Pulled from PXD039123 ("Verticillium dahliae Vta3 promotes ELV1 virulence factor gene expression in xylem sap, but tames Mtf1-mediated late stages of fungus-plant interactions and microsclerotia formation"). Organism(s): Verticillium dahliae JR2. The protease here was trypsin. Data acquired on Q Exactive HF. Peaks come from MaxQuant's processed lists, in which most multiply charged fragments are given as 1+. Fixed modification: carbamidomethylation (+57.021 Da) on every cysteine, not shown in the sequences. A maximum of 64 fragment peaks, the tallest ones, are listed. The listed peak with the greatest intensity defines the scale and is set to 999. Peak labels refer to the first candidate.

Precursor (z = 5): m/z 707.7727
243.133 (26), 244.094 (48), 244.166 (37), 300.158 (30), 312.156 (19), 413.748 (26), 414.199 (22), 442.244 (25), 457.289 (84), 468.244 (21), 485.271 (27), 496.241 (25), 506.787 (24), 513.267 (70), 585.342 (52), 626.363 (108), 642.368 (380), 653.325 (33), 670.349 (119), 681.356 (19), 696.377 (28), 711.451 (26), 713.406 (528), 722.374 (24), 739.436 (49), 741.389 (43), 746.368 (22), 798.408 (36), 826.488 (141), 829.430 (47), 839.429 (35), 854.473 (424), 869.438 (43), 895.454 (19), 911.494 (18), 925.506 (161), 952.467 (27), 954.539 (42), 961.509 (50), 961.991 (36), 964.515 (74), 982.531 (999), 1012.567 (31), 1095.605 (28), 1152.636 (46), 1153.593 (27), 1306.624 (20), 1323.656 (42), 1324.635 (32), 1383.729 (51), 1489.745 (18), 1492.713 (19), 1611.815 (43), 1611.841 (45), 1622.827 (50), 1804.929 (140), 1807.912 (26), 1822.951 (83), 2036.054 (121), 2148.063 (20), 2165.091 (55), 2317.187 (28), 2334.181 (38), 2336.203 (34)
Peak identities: none made
Match: no peptide assigned
Measured neutral mass: 3533.827 Da